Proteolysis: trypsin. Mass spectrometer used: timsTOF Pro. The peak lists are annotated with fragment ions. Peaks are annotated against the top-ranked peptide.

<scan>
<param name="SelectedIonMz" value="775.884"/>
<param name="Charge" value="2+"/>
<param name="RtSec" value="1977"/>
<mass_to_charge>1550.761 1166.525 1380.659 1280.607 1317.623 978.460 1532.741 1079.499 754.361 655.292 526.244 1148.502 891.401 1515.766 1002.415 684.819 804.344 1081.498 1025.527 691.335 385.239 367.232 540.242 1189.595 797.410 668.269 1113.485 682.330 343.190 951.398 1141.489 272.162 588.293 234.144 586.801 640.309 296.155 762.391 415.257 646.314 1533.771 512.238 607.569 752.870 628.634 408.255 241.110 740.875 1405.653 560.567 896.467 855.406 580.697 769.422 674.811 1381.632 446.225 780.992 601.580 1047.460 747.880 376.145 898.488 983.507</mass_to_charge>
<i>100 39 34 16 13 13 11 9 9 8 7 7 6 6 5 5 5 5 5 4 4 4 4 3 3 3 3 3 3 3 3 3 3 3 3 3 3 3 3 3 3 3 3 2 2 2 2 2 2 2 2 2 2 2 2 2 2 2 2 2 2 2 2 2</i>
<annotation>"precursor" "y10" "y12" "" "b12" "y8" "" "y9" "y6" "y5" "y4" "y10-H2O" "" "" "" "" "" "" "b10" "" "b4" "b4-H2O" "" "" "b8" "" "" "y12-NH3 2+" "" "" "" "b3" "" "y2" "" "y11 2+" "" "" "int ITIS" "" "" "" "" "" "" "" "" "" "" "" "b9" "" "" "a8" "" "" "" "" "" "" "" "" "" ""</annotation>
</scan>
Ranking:
1. GITISTSHVEYESK (prob. 99%)
Chemical formula: C67H107N17O25
Explained intensity: 65%
Bond coverage: 9 of 13
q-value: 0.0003
Precursor neutral mass: 1549.753 Da
Order not shown by the fragments: G1-I2, S7-H8, Y11-E12, S13-K14